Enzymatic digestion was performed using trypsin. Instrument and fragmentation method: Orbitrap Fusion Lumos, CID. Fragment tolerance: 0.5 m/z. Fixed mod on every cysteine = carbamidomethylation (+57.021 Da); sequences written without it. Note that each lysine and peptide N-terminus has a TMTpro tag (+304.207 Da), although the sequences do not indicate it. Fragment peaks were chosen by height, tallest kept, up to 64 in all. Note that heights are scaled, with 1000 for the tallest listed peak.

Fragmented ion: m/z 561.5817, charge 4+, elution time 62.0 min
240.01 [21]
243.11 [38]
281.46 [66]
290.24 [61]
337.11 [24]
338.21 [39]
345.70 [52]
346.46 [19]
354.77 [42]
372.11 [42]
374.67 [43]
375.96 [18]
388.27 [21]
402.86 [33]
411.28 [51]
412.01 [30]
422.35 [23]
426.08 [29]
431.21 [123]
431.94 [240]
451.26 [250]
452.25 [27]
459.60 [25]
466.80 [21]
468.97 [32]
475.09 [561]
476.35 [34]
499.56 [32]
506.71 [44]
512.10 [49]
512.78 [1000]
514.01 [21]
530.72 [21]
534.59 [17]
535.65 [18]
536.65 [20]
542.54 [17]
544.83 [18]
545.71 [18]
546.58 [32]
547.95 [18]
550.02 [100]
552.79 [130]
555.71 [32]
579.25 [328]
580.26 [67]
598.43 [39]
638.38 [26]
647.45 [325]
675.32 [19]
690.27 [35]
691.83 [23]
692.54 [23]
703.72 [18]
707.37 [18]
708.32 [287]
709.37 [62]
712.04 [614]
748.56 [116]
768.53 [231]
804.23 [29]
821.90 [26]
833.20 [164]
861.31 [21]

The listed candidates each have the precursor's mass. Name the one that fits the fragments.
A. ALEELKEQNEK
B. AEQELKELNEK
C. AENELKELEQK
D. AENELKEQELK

The answer is C. The b and y ions that match come to 10 for A, 5 for B, 17 for C and 12 for D.

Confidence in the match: 99%
Fragment assignments:
- 431.21: b5 2+
- 451.26: y1
- 452.25: y1 isotope
- 579.25: y2
- 580.26: y2 isotope
- 647.45: b6 2+
- 691.83: y6 2+
- 708.32: y3
- 709.37: y3 isotope
- 712.04: b7 2+
- 748.56: y7 2+
- 768.53: b8 2+
- 833.20: b9 2+
- 861.31: b5